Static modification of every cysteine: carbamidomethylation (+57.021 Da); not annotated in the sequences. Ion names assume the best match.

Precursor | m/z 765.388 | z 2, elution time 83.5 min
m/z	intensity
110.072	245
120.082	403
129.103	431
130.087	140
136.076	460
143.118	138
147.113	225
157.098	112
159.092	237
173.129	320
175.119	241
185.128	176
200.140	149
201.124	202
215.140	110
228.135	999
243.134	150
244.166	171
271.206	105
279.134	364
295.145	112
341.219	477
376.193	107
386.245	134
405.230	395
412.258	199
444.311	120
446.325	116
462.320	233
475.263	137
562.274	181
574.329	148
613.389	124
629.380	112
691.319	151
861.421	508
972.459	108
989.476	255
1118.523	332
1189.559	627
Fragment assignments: y1 (175.12); y4 (562.27); y5 (691.32); y7 (861.42); y8 (989.48); y9 (1118.52); y10 (1189.56); b2 (228.14); b3 (341.22); b4 (412.26); y8-NH3 (972.46); a2 (200.14); IA internal (185.13); LE-CO internal (215.14); LE internal (243.13); imm W (159.09)
Proposed peptides: {"[Carbamyl]-ALIAEQGLENSWR": "confident, 99%"}
Modified residues: carbamylation on the N-terminus
Molecular formula: C66H104N20O22
Calculated monoisotopic mass: 1528.7634 Da
Explained intensity: 49%
Cleavages seen: 8 of 12
Organism: Homo sapiens
Measured neutral mass: 1528.761 Da

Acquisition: Source species: Homo sapiens. Sample details: material: liver tissue; method: LC-MS/MS, Q Exactive HF. Fragmentation type: HCD.